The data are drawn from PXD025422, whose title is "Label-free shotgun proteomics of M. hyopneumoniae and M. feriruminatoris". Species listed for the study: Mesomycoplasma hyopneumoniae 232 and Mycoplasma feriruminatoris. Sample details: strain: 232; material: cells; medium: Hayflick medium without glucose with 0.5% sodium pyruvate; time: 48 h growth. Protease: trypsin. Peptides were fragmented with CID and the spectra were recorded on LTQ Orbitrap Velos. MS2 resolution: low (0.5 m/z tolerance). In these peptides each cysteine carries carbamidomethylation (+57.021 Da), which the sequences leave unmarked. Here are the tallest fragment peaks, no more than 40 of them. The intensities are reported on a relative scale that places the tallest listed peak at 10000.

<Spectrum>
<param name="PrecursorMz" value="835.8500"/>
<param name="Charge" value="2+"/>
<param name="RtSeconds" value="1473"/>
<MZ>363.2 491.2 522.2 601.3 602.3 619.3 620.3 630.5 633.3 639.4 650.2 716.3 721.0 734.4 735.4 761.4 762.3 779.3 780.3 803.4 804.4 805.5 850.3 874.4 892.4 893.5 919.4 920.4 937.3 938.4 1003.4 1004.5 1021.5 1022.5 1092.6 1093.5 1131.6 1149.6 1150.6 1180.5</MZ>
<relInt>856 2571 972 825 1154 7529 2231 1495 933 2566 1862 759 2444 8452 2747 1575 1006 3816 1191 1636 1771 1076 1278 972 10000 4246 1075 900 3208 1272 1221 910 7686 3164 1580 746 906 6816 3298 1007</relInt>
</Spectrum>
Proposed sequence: DDYQGAEASN[Deamidated]QQTSR, 75%; or DDYQGAEASNQ[Deamidated]QTSR, 25%
Source protein: P146 adhesin like-protein, p97 paralog (p146, Q5ZZM3); Position in protein: 1273-1287; Organism: Mesomycoplasma hyopneumoniae; Neutral mass: 1669.685 Da
Peaks accounted for for the first candidate: y3+ at 363.2; y4+ at 491.2; b4+ at 522.2; y5-H2O+ at 601.3; y5-NH3+ at 602.3; y5+ at 619.3; y5+ isotope at 620.3; y12-H2O++ at 630.5; b6-NH3+ at 633.3; y12++ at 639.4; b6+ at 650.2; y6-H2O+ at 716.3; y13++ at 721.0; y6+ at 734.4; y6+ isotope at 735.4; b7+ at 779.3; b7+ isotope at 780.3; y7-H2O+ at 803.4; y7-NH3+ at 804.4; y7-NH3+ isotope at 805.5; b8+ at 850.3; y8-H2O+ at 874.4; y8+ at 892.4; y8+ isotope at 893.5; b9-H2O+ at 919.4; b9+ at 937.3; b9+ isotope at 938.4; y9-H2O+ at 1003.4; y9+ at 1021.5; y9+ isotope at 1022.5; y10+ at 1092.6; y10+ isotope at 1093.5; y11-H2O+ at 1131.6; y11+ at 1149.6; y11+ isotope at 1150.6; b11+ at 1180.5